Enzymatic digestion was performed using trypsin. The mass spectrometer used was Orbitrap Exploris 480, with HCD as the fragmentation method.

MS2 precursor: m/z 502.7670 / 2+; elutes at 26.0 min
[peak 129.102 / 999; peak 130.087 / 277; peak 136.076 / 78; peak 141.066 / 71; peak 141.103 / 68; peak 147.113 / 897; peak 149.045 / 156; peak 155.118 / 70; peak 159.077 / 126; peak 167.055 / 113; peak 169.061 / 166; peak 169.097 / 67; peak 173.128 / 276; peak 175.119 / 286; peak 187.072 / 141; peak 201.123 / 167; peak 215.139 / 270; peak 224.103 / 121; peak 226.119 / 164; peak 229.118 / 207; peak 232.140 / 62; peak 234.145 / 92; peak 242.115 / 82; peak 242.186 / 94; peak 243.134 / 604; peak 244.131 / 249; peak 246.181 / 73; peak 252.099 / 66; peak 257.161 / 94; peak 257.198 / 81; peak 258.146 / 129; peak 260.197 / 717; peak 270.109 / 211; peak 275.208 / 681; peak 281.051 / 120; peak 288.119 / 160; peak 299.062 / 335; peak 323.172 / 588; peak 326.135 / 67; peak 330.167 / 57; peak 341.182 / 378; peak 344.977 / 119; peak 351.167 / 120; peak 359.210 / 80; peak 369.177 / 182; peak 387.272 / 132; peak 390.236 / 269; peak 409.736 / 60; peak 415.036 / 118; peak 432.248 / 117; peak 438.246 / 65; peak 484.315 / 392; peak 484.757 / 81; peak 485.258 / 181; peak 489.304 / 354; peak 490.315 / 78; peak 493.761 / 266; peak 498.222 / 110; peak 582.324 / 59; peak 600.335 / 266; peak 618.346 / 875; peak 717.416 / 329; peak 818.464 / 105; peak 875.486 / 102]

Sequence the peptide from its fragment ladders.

The precursor at m/z 502.7670, charge 2+, has a neutral mass of 1003.519 Da.

Reading the y ions from the C-terminus, with water plus a proton (19.018) as the start:
y1 147.113: +128.095 = K
y2 275.208: +128.095 = K
y3 390.236: +115.028 = D
y4 489.304: +99.068 = V
y5 618.346: +129.042 = E
y6 717.416: +99.070 = V
y7 818.464: +101.048 = T
y8 875.486: +57.022 = G
From the final y ion to the whole peptide (MH+): 129.04 = E

The b ions, taken from the N-terminus, build up from a proton (1.007):
b? 187.072: +186.065 = a gap (could be W, or A + D, or E + G, in either order)
b? 288.119: +101.047 = T

The assignment is EGTVEVDKK, and calculation gives its mass as 1003.519 Da.

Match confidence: near certain
Labelled peaks:
129.102 y1-H2O
130.087 y1-NH3
147.113 y1
159.077 a2
169.061 b2-H2O
173.128 TV-CO internal
187.072 b2
201.123 TV internal
229.118 VE internal
244.131 DK internal
257.198 y2-H2O
258.146 GTV internal
270.109 b3-H2O
275.208 y2
288.119 b3
330.167 TVE internal
359.210 y6 2+
369.177 b4-H2O
390.236 y3
409.736 y7 2+
438.246 y8 2+
489.304 y4
493.761 precursor-H2O 2+
498.222 b5-H2O
600.335 y5-H2O
618.346 y5
717.416 y6
818.464 y7
875.486 y8